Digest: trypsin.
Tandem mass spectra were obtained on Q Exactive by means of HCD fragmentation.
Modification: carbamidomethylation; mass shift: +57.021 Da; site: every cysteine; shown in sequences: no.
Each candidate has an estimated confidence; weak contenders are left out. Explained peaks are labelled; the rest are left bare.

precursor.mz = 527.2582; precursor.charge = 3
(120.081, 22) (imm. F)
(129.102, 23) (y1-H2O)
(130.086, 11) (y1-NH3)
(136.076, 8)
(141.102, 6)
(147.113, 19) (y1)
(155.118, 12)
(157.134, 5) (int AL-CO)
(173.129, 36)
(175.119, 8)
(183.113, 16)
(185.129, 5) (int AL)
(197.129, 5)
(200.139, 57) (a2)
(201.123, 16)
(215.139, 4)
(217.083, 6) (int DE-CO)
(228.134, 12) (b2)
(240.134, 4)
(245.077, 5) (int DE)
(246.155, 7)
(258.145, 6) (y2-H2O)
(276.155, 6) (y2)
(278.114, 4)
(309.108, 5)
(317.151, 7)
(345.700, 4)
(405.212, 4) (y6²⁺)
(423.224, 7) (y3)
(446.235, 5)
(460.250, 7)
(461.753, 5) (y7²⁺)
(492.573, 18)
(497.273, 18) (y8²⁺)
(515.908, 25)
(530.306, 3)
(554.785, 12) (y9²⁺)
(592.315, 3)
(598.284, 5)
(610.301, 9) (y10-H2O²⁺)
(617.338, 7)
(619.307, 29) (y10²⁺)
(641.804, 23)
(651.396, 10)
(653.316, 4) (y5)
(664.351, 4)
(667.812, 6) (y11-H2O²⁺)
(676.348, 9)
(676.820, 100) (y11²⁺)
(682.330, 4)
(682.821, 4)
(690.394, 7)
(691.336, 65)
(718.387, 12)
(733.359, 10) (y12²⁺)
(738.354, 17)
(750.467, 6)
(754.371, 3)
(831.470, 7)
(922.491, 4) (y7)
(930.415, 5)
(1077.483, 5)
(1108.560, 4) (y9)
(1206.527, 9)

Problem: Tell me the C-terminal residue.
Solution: Lysine, symbol K.

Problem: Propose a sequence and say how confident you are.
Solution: NLDEDALRTEFEK
Certainty: 99%